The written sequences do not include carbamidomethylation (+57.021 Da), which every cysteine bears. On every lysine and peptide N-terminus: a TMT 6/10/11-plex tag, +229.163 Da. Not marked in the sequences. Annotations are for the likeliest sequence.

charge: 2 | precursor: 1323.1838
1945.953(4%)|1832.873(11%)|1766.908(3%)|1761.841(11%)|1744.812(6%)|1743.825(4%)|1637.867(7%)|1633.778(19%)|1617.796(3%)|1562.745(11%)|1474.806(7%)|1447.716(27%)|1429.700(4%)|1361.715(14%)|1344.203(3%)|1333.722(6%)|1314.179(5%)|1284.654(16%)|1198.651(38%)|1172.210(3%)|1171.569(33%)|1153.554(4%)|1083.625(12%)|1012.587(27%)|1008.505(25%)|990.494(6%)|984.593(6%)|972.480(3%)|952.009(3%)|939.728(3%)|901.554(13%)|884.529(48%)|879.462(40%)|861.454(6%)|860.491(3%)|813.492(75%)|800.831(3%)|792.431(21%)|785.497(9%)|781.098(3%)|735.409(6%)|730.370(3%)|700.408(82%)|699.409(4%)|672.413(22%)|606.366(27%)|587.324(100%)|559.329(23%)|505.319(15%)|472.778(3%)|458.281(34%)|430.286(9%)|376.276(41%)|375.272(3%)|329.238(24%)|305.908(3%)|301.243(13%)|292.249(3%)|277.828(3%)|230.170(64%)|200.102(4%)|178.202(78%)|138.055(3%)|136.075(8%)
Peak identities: 376.276 -> y1 +K; 505.319 -> y2 +E; 606.366 -> y3 +T; 735.409 -> y4 +E; 792.431 -> y5 +G; 879.462 -> y6 +S; 1008.505 -> y7 +E; 1171.569 -> y8 +Y; 1284.654 -> y9 +L; 1447.716 -> y10 +Y; 1562.745 -> y11 +D; 1633.778 -> y12 +A; 1761.841 -> y13 +Q; 1832.873 -> y14 +A; 1945.953 -> y15 +L; 329.238 -> b1 +V; 458.281 -> b2 +E; 587.324 -> b3 +E; 700.408 -> b4 +I; 813.492 -> b5 +L; 884.529 -> b6 +A; 1012.587 -> b7 +Q; 1083.625 -> b8 +A; 1198.651 -> b9 +D; 1361.715 -> b10 +Y; 1474.806 -> b11 +L; 1637.867 -> b12 +Y; 1766.908 -> b13 +E; 861.454 -> y6-18; 990.494 -> y7-18; 1153.554 -> y8-18; 1429.700 -> y10-18; 1743.825 -> y13-18; 1744.812 -> y13-17; 301.243 -> a1; 430.286 -> a2; 559.329 -> a3; 672.413 -> a4; 785.497 -> a5; 984.593 -> a7; 1333.722 -> a10; 1314.179 -> precursor-18^2+; 200.102 -> int. AQ; 136.075 -> immonium Y; 230.170 -> intact tag
Assignment: VEEILAQADYLYESGETEK
Certainty: 99%
Close rivals: none found
Share of listed intensity explained: 87%
Backbone bonds with an ion: 18 of 18
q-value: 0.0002
From protein: Regulator of microtubule dynamics protein 1 (Rmdn1, Q9DCV4)
Organism: Mus musculus
Residues the ladder does not order: none

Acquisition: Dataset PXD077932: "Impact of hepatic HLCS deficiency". Species sampled: Mus musculus. Sample conditions: run type: fraction series; material: liver; genotype: Hlcs floxed; time: 24 h fasted; tmt mix: eGFP-injected control and iCre-injected Hlcs liver knockout; fraction: 2. Proteins were subjected to digestion with trypsin. Setup: Orbitrap Fusion Lumos, HCD.